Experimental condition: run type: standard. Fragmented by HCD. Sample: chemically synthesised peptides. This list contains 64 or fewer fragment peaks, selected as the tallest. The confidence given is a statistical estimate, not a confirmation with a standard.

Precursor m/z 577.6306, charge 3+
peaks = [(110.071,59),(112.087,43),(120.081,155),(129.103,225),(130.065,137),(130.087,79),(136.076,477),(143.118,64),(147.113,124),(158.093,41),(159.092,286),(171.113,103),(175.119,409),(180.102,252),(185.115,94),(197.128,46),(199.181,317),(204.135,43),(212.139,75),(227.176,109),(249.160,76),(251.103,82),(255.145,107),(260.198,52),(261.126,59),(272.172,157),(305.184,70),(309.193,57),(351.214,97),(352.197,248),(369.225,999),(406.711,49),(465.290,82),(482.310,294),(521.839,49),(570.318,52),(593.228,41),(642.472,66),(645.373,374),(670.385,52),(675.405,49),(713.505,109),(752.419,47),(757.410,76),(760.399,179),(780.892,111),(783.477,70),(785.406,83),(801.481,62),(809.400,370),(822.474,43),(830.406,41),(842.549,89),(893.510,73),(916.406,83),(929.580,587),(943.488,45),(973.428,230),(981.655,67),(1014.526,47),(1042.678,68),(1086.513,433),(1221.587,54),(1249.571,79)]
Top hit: LGGWRAGSWDYLPPR
Confidence in the match: secure
Molecular formula: C81H115N23O20; Monoisotopic mass: 1729.8689 Da; Backbone bonds with an ion: 10 of 14; Neutral mass: 1729.870 Da; Residues whose order the peaks leave open: G3-R5, A6-S8
Identified fragments: [(112.09, "imm(R-NH3)"), (136.08, "imm(Y)"), (143.12, "a2"), (158.09, "y1-NH3"), (159.09, "imm(W)"), (171.11, "b2"), (175.12, "y1"), (185.12, "y3^2+"), (255.15, "y2-NH3"), (272.17, "y2"), (351.21, "y3-H2O"), (352.20, "y3-NH3"), (369.23, "y3"), (482.31, "y4"), (570.32, "b5"), (645.37, "y5"), (757.41, "a8"), (760.40, "y6"), (780.89, "y13^2+"), (785.41, "b8"), (809.40, "y14^2+"), (1086.51, "b10"), (1221.59, "a11"), (1249.57, "b11")]